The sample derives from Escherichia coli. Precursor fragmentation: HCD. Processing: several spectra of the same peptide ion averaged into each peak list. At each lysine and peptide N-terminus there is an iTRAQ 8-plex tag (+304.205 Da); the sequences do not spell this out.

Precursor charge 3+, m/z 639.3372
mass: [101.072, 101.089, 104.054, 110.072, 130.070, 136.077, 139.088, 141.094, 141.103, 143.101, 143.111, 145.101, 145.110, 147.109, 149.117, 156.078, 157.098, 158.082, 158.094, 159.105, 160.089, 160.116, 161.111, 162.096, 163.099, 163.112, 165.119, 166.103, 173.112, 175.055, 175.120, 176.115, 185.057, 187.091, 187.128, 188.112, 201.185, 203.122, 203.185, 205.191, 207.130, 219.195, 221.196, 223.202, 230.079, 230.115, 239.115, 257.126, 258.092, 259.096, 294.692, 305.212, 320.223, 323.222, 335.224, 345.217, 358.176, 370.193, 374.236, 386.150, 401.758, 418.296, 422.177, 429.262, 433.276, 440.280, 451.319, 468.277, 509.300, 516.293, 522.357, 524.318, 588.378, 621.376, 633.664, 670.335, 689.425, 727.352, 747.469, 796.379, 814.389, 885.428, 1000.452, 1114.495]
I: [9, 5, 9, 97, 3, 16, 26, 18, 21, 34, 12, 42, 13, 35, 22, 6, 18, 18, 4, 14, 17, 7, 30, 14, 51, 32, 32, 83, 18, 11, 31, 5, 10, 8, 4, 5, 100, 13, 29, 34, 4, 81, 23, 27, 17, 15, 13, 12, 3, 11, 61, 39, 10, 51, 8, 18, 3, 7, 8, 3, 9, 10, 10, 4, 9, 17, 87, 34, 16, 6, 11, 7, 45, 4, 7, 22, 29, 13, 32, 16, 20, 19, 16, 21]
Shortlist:
  YSDGSAN[Deamidated]NLTHK	75%
  YSDGSANN[Deamidated]LTHK	20%
Too few site-determining ions to place the modification firmly.
Taxon: Escherichia coli
What each peak is for the first candidate:
451.319,y1
588.378,y2
294.692,y2++
689.425,y3
345.217,y3++
401.758,y4++
516.293,y6++
468.277,b1
670.335,b3
727.352,b4
814.389,b5
885.428,b6
1000.452,b7
1114.495,b8
796.379,b5-H2O
440.280,a1
633.664,precursor-NH3+++
110.072,immonium H
136.077,immonium Y
305.212,intact tag